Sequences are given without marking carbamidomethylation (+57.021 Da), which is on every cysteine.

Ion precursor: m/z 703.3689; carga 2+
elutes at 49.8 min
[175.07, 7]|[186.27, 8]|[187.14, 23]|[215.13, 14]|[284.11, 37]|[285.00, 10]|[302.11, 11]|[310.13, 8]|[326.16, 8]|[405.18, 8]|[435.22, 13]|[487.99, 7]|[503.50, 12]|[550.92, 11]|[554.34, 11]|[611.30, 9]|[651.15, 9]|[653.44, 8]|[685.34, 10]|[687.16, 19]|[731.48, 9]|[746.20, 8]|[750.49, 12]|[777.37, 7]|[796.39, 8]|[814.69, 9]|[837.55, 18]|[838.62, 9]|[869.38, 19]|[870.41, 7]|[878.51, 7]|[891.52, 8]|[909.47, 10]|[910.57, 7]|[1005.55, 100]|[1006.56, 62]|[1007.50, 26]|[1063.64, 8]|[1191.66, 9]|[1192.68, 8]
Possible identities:
1. DVSVPASVAEYLR [0.99]
PTMs: none | Chemical formula: C62H100N16O21 | Theoretical neutral mass: 1404.7249 Da | Precursor mass error: -1.2 ppm | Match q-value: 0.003 | Neutral mass: 1404.723 Da
Peak identities:
[175.07, 7] (y1)|[186.27, 8] (?)|[187.14, 23] (a2)|[215.13, 14] (b2)|[284.11, 37] (b3-H2O)|[285.00, 10] (?)|[302.11, 11] (b3)|[310.13, 8] (?)|[326.16, 8] (?)|[405.18, 8] (?)|[435.22, 13] (?)|[487.99, 7] (?)|[503.50, 12] (y9^2)|[550.92, 11] (?)|[554.34, 11] (?)|[611.30, 9] (?)|[651.15, 9] (?)|[653.44, 8] (?)|[685.34, 10] (?)|[687.16, 19] (?)|[731.48, 9] (?)|[746.20, 8] (?)|[750.49, 12] (y6)|[777.37, 7] (?)|[796.39, 8] (?)|[814.69, 9] (?)|[837.55, 18] (y7)|[838.62, 9] (y7 13C)|[869.38, 19] (?)|[870.41, 7] (?)|[878.51, 7] (?)|[891.52, 8] (y8-NH3)|[909.47, 10] (?)|[910.57, 7] (?)|[1005.55, 100] (y9)|[1006.56, 62] (y9 13C)|[1007.50, 26] (?)|[1063.64, 8] (?)|[1191.66, 9] (y11)|[1192.68, 8] (y11 13C)

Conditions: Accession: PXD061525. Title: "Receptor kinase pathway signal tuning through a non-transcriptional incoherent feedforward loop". The biological source of the sample is Arabidopsis thaliana. Cleavage enzyme: trypsin. Instrument = Orbitrap Fusion. Fragment m/z values are accurate only to about 0.5.